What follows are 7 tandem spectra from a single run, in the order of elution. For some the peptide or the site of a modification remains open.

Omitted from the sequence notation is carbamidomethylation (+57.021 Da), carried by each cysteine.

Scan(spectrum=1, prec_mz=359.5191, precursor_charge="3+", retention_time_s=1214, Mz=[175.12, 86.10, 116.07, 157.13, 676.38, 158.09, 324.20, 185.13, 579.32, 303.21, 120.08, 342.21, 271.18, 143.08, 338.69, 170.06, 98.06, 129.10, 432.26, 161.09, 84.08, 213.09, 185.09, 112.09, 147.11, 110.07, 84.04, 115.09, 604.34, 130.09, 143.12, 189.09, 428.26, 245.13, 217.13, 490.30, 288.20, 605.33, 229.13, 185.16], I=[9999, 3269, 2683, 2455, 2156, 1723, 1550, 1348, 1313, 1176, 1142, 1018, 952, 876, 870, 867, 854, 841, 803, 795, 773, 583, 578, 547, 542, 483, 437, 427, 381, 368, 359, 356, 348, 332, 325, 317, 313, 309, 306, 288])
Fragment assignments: 175.12 [y1]; 303.21 [y2]; 432.26 [y3]; 579.32 [y4]; 676.38 [y5]; 338.69 [y5^2]; 189.09 [b2]; 158.09 [y1-NH3]; 161.09 [a2]; 185.09 [int. PD-CO]; 213.09 [int. PD]; 217.13 [int. PF-CO]; 245.13 [int. PF]; 84.04 [Imm-E-H2O]; 84.08 [Imm-K-NH3]; 112.09 [Imm-R-NH3]; 120.08 [Imm-F]
Ranking:
1. STPDPFEKR: 0.99
Bonds covered: 6 of 8
Precursor neutral mass: 1075.535 Da
Order taken from the database: S1-T2, P3-D4

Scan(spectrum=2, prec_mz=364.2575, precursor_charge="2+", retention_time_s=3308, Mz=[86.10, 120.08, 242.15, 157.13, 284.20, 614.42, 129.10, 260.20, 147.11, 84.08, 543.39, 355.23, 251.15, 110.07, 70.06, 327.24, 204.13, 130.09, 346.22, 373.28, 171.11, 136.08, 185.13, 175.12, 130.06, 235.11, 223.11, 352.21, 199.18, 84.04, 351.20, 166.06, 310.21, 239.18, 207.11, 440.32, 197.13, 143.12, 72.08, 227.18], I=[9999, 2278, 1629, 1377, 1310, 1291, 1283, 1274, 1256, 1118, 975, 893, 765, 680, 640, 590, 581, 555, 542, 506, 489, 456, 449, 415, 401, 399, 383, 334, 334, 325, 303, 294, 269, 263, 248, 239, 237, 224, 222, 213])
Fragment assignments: 147.11 [y1]; 260.20 [y2]; 373.28 [y3]; 543.39 [y5]; 614.42 [y6]; 185.13 [b2]; 242.15 [b3]; 355.23 [b4]; 129.10 [y1-H2O]; 130.09 [y1-NH3]; 157.13 [a2]; 327.24 [a4]; 143.12 [int. GL-CO]; 171.11 [int. GL]; 199.18 [int. LL-CO]; 227.18 [int. LL]; 284.20 [int. GLL]; 84.08 [Imm-K-NH3]; 86.10 [Imm-L/I]
Ranking:
1. LAGLLLK: 0.99
Bonds covered: 6 of 6
Precursor neutral mass: 726.500 Da
Order taken from the database: none

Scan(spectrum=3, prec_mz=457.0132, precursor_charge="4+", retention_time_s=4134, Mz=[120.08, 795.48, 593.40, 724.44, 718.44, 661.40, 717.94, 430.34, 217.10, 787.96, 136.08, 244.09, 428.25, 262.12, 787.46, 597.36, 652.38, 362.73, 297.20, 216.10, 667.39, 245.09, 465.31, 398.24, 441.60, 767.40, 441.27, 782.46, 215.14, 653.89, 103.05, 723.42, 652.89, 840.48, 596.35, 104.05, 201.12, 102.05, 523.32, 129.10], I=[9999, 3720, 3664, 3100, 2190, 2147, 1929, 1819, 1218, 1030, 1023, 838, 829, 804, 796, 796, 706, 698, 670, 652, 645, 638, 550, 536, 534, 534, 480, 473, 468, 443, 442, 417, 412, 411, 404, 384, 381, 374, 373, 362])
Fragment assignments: 717.94 [y12^2]; 782.46 [y13^2]; 262.12 [b3]; 441.27 [y3-H2O]; 244.09 [int. GGE]; 102.05 [Imm-E]; 120.08 [Imm-F]; 718.44 [y12^2 M+1]
Ranking:
1. FGGEFVLPGHILVRQR: 0.60
Precursor neutral mass: 1824.024 Da

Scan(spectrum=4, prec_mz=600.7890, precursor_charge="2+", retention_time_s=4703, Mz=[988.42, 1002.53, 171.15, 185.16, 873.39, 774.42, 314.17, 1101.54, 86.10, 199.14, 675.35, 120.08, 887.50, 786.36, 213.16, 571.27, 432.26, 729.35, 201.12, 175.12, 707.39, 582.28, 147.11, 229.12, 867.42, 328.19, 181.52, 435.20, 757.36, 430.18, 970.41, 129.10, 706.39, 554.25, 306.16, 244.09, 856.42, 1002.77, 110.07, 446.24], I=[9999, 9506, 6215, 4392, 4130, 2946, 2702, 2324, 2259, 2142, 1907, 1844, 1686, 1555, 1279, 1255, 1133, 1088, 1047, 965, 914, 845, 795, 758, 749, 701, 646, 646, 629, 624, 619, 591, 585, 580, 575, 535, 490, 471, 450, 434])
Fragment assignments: 175.12 [y1]; 306.16 [y2]; 435.20 [y3]; 582.28 [y4]; 729.35 [y5]; 786.36 [y6]; 873.39 [y7]; 988.42 [y8]; 213.16 [b2]; 328.19 [b3]; 970.41 [y8-H2O]; 185.16 [a2]; 201.12 [int. LD-CO]; 229.12 [int. LD]; 86.10 [Imm-L/I]; 120.08 [Imm-F]
Ranking:
1. VLDSGFFEMR: 0.99
Bonds covered: 8 of 9
Precursor neutral mass: 1199.563 Da
Order taken from the database: V1-L2
Likely co-fragmented peptide: VVDIVNEWVK, 2+, precursor 600.84. Ions: 147.11 [y1]; 199.14 [b2]; 314.17 [b3]; 432.26 [y3]; 675.35 [y5]; 774.42 [y6]; 887.50 [y7]; 1002.53 [y8]

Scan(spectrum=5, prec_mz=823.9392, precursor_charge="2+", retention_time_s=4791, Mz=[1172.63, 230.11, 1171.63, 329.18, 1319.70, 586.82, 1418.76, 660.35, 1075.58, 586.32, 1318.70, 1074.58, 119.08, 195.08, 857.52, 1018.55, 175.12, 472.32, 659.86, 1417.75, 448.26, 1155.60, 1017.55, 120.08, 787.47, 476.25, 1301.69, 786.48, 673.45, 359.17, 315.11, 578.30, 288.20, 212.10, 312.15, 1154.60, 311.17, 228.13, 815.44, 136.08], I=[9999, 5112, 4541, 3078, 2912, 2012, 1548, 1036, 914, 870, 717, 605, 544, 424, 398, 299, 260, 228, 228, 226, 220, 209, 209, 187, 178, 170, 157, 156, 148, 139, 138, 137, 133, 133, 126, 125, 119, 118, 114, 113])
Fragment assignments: 175.12 [y1]; 288.20 [y2]; 472.32 [y4]; 786.48 [y7]; 857.52 [y8]; 1017.55 [y9]; 1074.58 [y10]; 1171.63 [y11]; 586.32 [y11^2]; 1318.70 [y12]; 659.86 [y12^2]; 1417.75 [y13]; 230.11 [b2]; 329.18 [b3]; 476.25 [b4]; 1154.60 [y11-NH3]; 212.10 [b2-H2O]; 311.17 [b3-H2O]; 312.15 [b3-NH3]; 448.26 [a4]; 228.13 [int. QV]; 315.11 [int. PGC]; 120.08 [Imm-F]
Ranking:
1. TQVFPGCANTVALLR: 0.99
Bonds covered: 10 of 14
Precursor neutral mass: 1645.864 Da
Order taken from the database: T1-Q2, N9-V11, A12-L13

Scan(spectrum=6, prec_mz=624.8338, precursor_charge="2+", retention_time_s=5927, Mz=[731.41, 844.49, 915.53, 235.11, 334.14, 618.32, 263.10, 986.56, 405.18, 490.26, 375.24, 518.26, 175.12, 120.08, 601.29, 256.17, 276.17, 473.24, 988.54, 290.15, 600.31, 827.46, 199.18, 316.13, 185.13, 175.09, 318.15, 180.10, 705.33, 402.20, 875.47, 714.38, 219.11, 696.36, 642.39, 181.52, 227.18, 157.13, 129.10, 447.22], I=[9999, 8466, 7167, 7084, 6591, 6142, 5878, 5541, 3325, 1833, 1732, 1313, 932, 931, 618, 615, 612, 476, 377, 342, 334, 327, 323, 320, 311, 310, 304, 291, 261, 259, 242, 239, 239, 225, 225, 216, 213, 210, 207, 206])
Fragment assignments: 175.12 [y1]; 276.17 [y2]; 375.24 [y3]; 490.26 [y4]; 618.32 [y5]; 731.41 [y6]; 844.49 [y7]; 915.53 [y8]; 986.56 [y9]; 263.10 [b2]; 334.14 [b3]; 405.18 [b4]; 518.26 [b5]; 600.31 [y5-H2O]; 601.29 [y5-NH3]; 714.38 [y6-NH3]; 827.46 [y7-NH3]; 316.13 [b3-H2O]; 235.11 [a2]; 157.13 [int. AL-CO]; 185.13 [int. AL]; 199.18 [int. LI-CO]; 219.11 [int. FA]; 227.18 [int. LI]; 256.17 [int. AAL]; 290.15 [int. FAA]; 120.08 [Imm-F]
Ranking:
1. DFAALIQDVTR: 0.99
Bonds covered: 9 of 10
Precursor neutral mass: 1247.653 Da
Order taken from the database: D1-F2

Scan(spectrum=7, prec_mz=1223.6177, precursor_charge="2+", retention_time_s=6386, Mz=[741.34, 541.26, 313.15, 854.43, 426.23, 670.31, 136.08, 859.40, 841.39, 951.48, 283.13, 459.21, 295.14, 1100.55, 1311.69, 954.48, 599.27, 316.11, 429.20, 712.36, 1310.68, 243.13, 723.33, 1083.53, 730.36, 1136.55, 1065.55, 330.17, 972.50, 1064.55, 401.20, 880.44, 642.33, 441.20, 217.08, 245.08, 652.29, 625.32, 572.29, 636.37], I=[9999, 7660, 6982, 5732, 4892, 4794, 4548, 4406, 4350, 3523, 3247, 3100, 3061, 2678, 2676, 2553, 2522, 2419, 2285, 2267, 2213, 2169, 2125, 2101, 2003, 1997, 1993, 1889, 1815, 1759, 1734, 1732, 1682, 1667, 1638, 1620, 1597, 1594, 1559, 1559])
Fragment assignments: 283.13 [y2]; 1136.55 [y10]; 243.13 [b2]; 330.17 [b3]; 459.21 [b4]; 572.29 [b5]; 730.36 [b7]; 859.40 [b8]; 972.50 [b9]; 1100.55 [b10]; 1310.68 [b12]; 441.20 [b4-H2O]; 712.36 [b7-H2O]; 841.39 [b8-H2O]; 954.48 [b9-H2O]; 1083.53 [b10-NH3]; 295.14 [int. PSQ-H2O]; 313.15 [int. PSQ]; 316.11 [int. DEA]; 401.20 [int. ELGT]; 426.23 [int. IPSQ]; 429.20 [int. IDEA]; 541.26 [int. PSQID]; 636.37 [int. PIPSQI]; 670.31 [int. PSQIDE]; 136.08 [Imm-Y]
Ranking:
1. IESELGTEIQPIPSQIDEAIYT: 0.90
Bonds covered: 10 of 21
Precursor neutral mass: 2445.221 Da
Order taken from the database: I1-E2, G6-T7, P11-I12, P13-I20, Y21-T22

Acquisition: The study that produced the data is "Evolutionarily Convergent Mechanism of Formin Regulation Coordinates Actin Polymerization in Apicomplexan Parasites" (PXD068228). The biological material was derived from Toxoplasma gondii ME49. Sample conditions: strain: ME49; extract: in-gel tryptic digest. The proteins underwent trypsin digestion. Instrument: Orbitrap Eclipse.